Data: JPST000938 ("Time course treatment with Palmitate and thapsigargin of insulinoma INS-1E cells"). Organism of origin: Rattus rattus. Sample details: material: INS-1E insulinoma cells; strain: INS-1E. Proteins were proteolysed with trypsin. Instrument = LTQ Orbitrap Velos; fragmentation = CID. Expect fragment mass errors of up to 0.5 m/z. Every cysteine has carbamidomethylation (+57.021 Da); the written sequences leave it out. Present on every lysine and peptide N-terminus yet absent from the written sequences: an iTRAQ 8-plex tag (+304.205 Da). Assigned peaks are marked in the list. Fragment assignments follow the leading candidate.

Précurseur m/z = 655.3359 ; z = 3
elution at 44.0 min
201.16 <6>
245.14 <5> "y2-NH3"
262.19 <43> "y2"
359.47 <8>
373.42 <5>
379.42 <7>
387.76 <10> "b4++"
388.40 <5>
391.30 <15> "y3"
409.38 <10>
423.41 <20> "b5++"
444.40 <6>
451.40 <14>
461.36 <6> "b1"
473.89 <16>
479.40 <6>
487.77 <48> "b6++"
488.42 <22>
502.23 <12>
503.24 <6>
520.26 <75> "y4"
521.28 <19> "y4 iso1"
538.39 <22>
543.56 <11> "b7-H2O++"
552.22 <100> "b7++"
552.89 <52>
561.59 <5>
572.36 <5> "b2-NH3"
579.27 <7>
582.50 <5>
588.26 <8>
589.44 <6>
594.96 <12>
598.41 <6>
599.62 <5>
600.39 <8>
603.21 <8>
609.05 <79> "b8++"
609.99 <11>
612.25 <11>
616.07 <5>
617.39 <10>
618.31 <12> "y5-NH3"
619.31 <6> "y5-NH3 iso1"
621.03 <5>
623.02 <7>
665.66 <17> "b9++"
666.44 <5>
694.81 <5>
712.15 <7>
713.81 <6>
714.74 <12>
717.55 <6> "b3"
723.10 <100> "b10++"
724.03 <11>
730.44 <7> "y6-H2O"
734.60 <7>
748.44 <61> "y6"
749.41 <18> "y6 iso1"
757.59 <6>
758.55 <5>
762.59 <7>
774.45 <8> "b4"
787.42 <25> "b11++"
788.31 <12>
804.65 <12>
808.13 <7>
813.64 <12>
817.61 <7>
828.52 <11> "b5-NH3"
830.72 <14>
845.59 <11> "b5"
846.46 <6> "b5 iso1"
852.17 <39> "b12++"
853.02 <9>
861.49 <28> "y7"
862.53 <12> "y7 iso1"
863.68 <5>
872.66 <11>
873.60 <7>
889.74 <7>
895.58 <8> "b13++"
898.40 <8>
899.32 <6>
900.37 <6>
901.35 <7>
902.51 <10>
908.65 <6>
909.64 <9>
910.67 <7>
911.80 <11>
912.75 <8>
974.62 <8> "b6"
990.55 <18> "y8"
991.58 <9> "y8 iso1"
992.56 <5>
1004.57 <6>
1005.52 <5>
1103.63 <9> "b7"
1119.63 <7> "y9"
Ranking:
1. RQQGAEELLDEESR: 99%
Mods: only the fixed ones; Theoretical neutral mass: 1962.9914 Da; Bonds covered: 12 of 13